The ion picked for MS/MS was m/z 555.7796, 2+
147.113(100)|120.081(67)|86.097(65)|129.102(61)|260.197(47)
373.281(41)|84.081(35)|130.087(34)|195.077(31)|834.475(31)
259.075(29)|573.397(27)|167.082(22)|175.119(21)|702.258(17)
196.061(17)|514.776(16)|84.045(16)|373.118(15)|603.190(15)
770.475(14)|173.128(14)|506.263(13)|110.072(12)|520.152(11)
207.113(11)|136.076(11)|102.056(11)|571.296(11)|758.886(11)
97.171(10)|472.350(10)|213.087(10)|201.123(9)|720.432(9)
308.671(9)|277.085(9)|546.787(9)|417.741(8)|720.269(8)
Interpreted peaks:
84.05  immonium E-H2O
84.08  immonium K-NH3
86.10  immonium L/I
102.06  a1
129.10  y1-H2O
130.09  y1-NH3
147.11  y1
173.13  int. TV-CO
201.12  int. TV
213.09  b2-CH4SO
259.08  b2-H2O
260.20  y2
277.09  b2
373.12  b3-H2O
373.28  y3
417.74  y7²⁺
472.35  y4
520.15  b4-H2O
573.40  y5
720.27  b6-H2O
720.43  y6
770.48  y7-CH4SO
834.48  y7
Candidate peptides:
* EM[+15.9949]NM[+15.9949]TVLLK - 0.99
Modifications: oxidation on M2 and oxidation on M4
Molecular formula: C46H83N11O16S2
Mass error: -1.3 ppm
Intensity explained: 67%
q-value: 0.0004
Taxon: Drosophila melanogaster
Neutral mass: 1109.545 Da

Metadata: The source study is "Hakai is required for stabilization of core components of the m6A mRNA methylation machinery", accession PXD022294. Sample: Drosophila melanogaster. Experimental condition: strain: S2R+; material: cells; genotype: control knockdown (lacZ dsRNA). Proteins were cut into peptides with trypsin. The mass spectrometer used was Q Exactive Plus, with HCD as the fragmentation method.